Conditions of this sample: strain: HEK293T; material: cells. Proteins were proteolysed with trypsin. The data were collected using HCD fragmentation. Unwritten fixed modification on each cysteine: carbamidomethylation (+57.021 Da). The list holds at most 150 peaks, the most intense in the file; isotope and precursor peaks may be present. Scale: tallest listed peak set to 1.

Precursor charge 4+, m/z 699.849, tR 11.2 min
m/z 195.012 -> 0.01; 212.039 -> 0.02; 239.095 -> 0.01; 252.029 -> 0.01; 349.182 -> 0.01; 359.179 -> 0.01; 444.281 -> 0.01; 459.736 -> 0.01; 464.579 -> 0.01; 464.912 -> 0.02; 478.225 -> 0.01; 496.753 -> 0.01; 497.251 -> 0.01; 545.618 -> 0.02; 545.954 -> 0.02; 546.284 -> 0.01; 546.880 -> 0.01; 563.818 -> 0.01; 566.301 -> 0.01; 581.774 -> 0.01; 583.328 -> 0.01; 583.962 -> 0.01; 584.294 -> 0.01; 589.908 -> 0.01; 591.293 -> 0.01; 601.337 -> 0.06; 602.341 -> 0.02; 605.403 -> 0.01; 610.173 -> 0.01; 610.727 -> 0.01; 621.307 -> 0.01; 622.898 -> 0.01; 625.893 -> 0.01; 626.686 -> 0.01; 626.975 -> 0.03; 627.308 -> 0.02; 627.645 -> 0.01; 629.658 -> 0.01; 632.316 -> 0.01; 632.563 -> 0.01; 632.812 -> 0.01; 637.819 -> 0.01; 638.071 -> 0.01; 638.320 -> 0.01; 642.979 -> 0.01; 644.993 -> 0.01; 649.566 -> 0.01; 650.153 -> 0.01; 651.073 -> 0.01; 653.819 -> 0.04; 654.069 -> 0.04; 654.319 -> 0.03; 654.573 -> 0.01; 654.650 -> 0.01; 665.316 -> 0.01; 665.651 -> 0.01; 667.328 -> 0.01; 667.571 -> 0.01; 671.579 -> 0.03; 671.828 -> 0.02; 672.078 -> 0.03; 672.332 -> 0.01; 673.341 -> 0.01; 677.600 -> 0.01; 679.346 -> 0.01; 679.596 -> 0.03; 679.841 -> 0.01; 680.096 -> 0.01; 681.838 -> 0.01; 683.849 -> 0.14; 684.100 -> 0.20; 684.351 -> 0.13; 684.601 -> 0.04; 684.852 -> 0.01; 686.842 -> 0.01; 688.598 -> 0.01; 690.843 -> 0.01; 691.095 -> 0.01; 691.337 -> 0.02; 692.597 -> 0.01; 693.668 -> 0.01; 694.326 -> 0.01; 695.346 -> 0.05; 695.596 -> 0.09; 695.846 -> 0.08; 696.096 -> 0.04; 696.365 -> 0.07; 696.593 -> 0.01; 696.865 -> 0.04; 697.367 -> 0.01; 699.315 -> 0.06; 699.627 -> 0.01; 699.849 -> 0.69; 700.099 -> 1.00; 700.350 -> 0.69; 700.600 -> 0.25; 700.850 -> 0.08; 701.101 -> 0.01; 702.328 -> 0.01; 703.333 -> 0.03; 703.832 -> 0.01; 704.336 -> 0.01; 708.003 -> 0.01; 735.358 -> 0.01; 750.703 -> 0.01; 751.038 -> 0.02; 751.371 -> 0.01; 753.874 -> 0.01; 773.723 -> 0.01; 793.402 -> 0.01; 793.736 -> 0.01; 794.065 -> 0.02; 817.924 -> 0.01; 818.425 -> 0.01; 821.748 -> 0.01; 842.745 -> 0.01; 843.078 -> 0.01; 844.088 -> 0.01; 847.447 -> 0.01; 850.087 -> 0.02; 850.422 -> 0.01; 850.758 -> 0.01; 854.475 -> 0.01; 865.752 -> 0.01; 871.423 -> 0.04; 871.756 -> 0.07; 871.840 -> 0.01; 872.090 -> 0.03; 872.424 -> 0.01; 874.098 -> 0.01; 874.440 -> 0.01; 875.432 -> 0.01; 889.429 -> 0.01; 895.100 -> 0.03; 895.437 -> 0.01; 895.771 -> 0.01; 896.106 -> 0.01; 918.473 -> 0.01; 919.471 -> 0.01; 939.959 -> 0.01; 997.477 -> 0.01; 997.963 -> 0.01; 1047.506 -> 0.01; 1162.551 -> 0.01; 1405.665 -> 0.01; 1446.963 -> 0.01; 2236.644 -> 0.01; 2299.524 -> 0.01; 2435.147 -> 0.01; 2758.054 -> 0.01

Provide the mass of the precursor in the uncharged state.
By the relation M = (m/z − 1.00728) × 4, M is 2795.367 Da.

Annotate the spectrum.
mz,ion
700.099,parent++++ 13C
700.350,parent++++ 13C2
699.849,parent++++
700.600,parent++++ 13C3
684.100,parent-CH4SO++++ 13C
683.849,parent-CH4SO++++
684.351,parent-CH4SO++++ 13C2
695.596,parent-NH3++++
695.846,parent-NH3++++ 13C
696.365,y11++
871.756,y21+++ 13C
695.346,parent-H2O++++
654.069,y21++++ 13C
871.423,y21+++
696.096,parent-NH3++++ 13C2
696.865,y11++ 13C
684.601,parent-CH4SO++++ 13C3
653.819,y21++++
626.975,y15+++
654.319,y21++++ 13C2
703.333,b12++
872.090,y21+++ 13C2
672.078,y22++++ 13C2
895.100,y22+++
671.579,y22++++
671.828,y22++++ 13C
545.618,y13+++
545.954,y13+++ 13C
627.308,y15+++ 13C
464.912,y11+++ 13C
751.038,y18+++ 13C
872.424,y21+++ 13C3
464.579,y11+++
793.402,y19+++
697.367,y11++ 13C2
895.437,y22+++ 13C
496.753,y8++
895.771,y22+++ 13C2
584.294,y14+++ 13C
751.371,y18+++ 13C2
750.703,y18+++
703.832,b12++ 13C
654.573,y21++++ 13C3
753.874,y12++
478.225,y4
708.003,y17+++
704.336,b12++ 13C2
918.473,b8
583.962,y14+++
672.332,y22++++ 13C3
896.106,y22+++ 13C3
875.432,y14++
581.774,b10++
773.723,b19+++
694.326,b12-H2O++
359.179,y6-H2O++
735.358,y6
644.993,b16+++
919.471,b8 13C
793.736,y19+++ 13C
817.924,y13++
349.182,y3
997.477,y16++
627.645,y15+++ 13C2
1162.551,b10
497.251,y8++ 13C
546.284,y13+++ 13C2
632.812,y10++ 13C
939.959,y15++
665.316,y16+++
818.425,y13++ 13C
1047.506,b9
665.651,y16+++ 13C
459.736,b8++
1405.665,b12
854.475,b8-CH4SO
632.316,y10++

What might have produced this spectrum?
LASM[+15.9949]KKQDEDKDKRDKEEKESSR
Confidence: 99%
Runners-up: none